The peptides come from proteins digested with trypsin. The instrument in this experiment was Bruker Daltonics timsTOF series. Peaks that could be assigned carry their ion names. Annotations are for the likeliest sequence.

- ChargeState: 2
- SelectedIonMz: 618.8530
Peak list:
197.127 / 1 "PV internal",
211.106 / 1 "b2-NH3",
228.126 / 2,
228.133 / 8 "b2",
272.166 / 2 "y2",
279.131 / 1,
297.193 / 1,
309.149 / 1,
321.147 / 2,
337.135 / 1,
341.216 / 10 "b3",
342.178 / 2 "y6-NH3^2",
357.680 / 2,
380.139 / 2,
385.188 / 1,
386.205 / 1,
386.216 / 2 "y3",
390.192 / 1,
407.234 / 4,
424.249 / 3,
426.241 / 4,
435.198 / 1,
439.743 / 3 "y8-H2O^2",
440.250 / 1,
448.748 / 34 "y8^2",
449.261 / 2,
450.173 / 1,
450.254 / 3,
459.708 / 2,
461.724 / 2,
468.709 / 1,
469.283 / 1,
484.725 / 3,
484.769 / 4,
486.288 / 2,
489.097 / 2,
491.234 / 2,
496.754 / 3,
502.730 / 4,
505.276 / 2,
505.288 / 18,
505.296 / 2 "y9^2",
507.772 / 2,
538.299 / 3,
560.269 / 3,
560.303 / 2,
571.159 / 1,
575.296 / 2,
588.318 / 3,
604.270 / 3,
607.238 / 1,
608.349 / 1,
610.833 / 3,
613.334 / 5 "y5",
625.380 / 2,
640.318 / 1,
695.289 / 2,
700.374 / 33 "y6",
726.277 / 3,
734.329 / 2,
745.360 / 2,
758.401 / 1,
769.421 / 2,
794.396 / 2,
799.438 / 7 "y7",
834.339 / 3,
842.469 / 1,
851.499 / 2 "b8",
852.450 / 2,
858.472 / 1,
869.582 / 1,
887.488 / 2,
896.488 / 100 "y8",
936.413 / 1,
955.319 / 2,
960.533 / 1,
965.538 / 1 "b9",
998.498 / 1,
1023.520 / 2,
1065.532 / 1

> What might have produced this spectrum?
1. LNIPVSQVNPR: 0.99

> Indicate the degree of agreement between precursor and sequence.
By calculation the m/z is 618.8566, which means an error of -5.8 ppm.

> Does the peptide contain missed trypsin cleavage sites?
There are none.

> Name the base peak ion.
m/z 896.488 represents y8, namely the last 8 residues (PVSQVNPR), charge 1+.

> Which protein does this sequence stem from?
Sodium/potassium-transporting ATPase subunit alpha-2 (Atp1a2, P06686), residues 645 to 655 (other genes whose proteins hold it: 1).